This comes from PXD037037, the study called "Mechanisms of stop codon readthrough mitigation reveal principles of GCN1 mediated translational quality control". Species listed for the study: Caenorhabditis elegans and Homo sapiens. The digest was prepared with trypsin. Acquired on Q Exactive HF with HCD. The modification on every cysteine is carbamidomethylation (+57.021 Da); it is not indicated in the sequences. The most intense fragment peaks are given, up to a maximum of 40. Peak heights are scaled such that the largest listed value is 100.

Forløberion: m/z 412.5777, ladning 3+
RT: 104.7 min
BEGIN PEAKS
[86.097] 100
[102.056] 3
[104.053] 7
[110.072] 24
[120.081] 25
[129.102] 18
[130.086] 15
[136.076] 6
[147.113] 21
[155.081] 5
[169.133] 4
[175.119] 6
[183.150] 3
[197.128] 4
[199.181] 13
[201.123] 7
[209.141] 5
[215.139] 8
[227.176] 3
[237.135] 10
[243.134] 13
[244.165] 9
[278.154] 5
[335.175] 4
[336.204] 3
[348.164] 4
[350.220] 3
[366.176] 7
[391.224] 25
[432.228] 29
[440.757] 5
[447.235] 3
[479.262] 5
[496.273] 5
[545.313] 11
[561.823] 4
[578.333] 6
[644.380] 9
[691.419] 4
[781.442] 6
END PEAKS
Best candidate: ILEVHVLPGMK
Match confidence: 0.99
Other possibilities: none
Mods: none
Monoisotopic mass: 1234.7108 Da
Precursor mass error: +0.4 ppm
Matched intensity: 84%
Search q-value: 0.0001
Protein: DNaJ domain (Prokaryotic heat shock protein) (dnj-19, O16303)
Observed mass: 1234.711 Da
Stretches of unproven order: none
Matched peaks:
BEGIN PEAKS
[86.097] 100 immonium L/I
[102.056] 3 immonium E
[104.053] 7 immonium M
[110.072] 24 immonium H
[120.081] 25 ?
[129.102] 18 y1-H2O
[130.086] 15 y1-NH3
[136.076] 6 ?
[147.113] 21 y1
[155.081] 5 int. PG
[169.133] 4 ?
[175.119] 6 ?
[183.150] 3 ?
[197.128] 4 ?
[199.181] 13 a2
[201.123] 7 ?
[209.141] 5 int. VH-CO
[215.139] 8 int. LE-CO
[227.176] 3 b2
[237.135] 10 int. VH
[243.134] 13 int. LE
[244.165] 9 ?
[278.154] 5 y2
[335.175] 4 y3
[336.204] 3 int. VHV
[348.164] 4 int. EVH-H2O
[350.220] 3 int. HVL
[366.176] 7 int. EVH
[391.224] 25 y7^2
[432.228] 29 y4
[440.757] 5 y8^2
[447.235] 3 ?
[479.262] 5 int. LEVH
[496.273] 5 y9-H2O^2
[545.313] 11 y5
[561.823] 4 y10^2
[578.333] 6 ?
[644.380] 9 y6
[691.419] 4 b6
[781.442] 6 y7
END PEAKS